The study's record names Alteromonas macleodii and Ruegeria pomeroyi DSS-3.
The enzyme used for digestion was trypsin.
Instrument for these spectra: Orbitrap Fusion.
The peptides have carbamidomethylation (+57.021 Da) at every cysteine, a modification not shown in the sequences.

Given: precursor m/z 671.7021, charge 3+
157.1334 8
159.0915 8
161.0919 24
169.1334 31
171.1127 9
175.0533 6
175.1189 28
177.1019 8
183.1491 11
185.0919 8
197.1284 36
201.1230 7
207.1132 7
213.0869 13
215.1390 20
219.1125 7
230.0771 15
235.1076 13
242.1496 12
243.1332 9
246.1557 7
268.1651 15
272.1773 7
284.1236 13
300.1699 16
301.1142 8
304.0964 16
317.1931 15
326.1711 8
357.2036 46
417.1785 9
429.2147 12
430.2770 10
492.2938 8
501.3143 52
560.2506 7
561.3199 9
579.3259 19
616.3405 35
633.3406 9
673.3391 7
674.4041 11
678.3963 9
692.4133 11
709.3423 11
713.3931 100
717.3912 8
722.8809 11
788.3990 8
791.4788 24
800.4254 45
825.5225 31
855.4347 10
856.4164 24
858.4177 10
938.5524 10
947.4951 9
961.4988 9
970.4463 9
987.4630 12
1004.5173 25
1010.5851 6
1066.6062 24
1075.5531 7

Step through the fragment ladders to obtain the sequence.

Converting the precursor at m/z 671.7021 (3+) to neutral mass gives 2012.084 Da.

Reading the y ions from the C-terminus, with water plus a proton (19.018) as the start:
y1 175.1189: +156.1011 = R
y2 246.1557: +71.0368 = A
y3 317.1931: +71.0374 = A
y4 430.2770: +113.0839 = L/I
y5 501.3143: +71.0373 = A
y6 616.3405: +115.0262 = D
y7 713.3931: +97.0526 = P
y8 800.4254: +87.0323 = S
y9 947.4951: +147.0697 = F
y10 1004.5173: +57.0222 = G
y11 1075.5531: +71.0358 = A
Subtract the last y ion from the whole peptide (MH+): 937.54 = unidentified residues

b series, N-terminal end first, starting from the mass of a proton (1.007):
b2 171.1127: +170.1054 = perhaps A + V, or G + L/I (order unknown)
b3 242.1496: +71.0369 = A
b5 492.2938: +250.1442 = perhaps H + L/I (order unknown)
b6 579.3259: +87.0321 = S
b7 692.4133: +113.0874 = L/I
b8 791.4788: +99.0655 = V
b9 938.5524: +147.0736 = F
b(n) 1066.6062: +128.0538 = perhaps Q, or A + G (order unknown)

Putting the steps together: {170.1054}A{250.1442}SLVFAGFSPDALAAR. This is not a full sequence. Each L may be isoleucine.

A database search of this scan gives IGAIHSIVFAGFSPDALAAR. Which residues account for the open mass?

170.1054: IG, 170.106 by calculation
250.1442: IH, 250.143 by calculation
Its calculated mass is 2012.084 Da, and the precursor gives 2012.084.

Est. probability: 99%
Assignments: 713.39: y7, 501.31: y5, 357.20: y7++, 800.43: y8, 616.34: y6, 175.12: y1, 1004.52: y10, 791.48: b8, 1066.61: b11, 579.33: b6, 300.17: y3-NH3, 317.19: y3, 213.09: PD internal, 235.11: FS internal, 284.12: PDA internal, 242.15: b3, 674.40: b7-H2O, 692.41: b7, 938.55: b9, 430.28: y4, 561.32: b6-H2O, 947.50: y9, 171.11: b2, 185.09: SP internal, 492.29: b5, 246.16: y2, 219.11: FA internal, 201.12: SI internal, 207.11: FS-CO internal, 1075.55: y11